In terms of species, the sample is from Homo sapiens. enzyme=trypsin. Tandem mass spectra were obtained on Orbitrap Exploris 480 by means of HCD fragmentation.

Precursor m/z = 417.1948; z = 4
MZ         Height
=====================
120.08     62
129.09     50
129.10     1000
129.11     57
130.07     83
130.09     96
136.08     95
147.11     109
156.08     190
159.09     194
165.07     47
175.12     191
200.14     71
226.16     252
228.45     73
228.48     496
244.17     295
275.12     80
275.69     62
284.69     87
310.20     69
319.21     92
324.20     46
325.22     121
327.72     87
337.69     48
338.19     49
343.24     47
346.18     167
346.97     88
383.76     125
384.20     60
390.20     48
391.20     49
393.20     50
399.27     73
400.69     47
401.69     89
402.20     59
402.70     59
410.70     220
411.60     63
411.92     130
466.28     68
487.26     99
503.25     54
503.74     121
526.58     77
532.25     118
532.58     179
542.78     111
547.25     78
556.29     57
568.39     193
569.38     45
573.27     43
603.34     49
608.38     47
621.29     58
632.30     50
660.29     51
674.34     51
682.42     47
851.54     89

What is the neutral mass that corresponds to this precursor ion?
1664.750 Da, calculated as (m/z − 1.00728) × 4.

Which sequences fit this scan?
ASREESWESGRSER (confidence 0.99)

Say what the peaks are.
129.11	imm(R)
159.09	imm(W)
175.12	y1+
346.18	y6++
391.20	y3+
401.69	y7-H2O++
410.70	y7++
503.74	y8++
532.25	y13+++
532.58	y13+++ iso1
547.25	y9++
573.27	b5+
632.30	a6+
660.29	b6+

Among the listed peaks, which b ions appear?
b5 and b6.